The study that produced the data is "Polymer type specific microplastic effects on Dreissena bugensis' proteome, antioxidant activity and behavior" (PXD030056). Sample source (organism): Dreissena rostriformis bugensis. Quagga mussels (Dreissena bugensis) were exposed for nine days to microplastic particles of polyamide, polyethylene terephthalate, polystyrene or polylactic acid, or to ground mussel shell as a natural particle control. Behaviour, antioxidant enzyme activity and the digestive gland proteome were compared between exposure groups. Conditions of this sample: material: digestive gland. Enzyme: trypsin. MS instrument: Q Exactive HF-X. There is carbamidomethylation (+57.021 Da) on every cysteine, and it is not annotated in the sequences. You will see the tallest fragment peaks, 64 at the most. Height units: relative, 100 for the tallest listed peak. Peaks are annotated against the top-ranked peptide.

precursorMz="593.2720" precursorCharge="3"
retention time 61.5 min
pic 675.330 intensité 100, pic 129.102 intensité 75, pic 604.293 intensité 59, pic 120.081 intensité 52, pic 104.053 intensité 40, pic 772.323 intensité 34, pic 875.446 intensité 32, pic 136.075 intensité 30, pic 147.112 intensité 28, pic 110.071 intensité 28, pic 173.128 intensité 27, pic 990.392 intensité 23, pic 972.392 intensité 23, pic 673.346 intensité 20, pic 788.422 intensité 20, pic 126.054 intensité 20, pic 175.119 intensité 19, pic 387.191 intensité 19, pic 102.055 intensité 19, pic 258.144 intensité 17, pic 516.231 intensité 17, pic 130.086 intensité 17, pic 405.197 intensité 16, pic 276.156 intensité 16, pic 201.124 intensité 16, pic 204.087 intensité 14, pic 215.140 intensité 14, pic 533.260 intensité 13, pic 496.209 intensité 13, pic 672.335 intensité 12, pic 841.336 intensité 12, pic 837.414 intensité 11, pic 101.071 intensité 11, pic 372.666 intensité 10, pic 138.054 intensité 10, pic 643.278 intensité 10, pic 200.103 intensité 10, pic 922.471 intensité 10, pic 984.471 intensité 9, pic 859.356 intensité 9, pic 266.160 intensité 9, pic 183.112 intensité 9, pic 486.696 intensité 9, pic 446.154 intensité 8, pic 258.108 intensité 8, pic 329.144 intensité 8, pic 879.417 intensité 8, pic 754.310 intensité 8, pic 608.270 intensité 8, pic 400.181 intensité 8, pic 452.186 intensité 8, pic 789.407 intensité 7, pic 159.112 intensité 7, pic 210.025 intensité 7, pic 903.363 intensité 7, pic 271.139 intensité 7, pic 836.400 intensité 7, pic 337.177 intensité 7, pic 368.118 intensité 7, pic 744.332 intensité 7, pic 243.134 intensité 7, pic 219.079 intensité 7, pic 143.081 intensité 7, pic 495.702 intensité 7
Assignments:
- Q immonium, 101.071
- E immonium, 102.055
- M immonium, 104.053
- H immonium, 110.071
- F immonium, 120.081
- y1-H2O, 129.102
- y1-NH3, 130.086
- int AA, 143.081
- y1, 147.112
- int SL-CO, 173.128
- int SL-H2O, 183.112
- int AQ, 200.103
- int SL, 201.124
- int MS, 219.079
- int QE, 258.108
- y2-H2O, 258.144
- b2, 266.160
- int AAQ, 271.139
- y2, 276.156
- int AQE, 329.144
- int HDD, 368.118
- y3-H2O, 387.191
- int AAQE, 400.181
- y3, 405.197
- b7²⁺, 452.186
- b8-H2O²⁺, 486.696
- b8²⁺, 495.702
- b4, 496.209
- y4-NH3, 516.231
- y4, 533.260
- y5, 604.293
- b5, 643.278
- y6, 675.330
- a6, 744.332
- b6-H2O, 754.310
- b6, 772.323
- y7, 788.422
- y8, 875.446
- b7, 903.363
- b8-H2O, 972.392
- b8, 990.392
Top candidate: KHDDFEMSLAAQEEK (near certain, 99%)
Mods: none
Monoisotopic mass: 1776.7989 Da
Precursor error: -2.6 ppm
Matched intensity: 76%
Cleavages seen: 12 of 14
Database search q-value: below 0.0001
Precursor neutral mass: 1776.794 Da
Residues the ladder does not order: K1-H2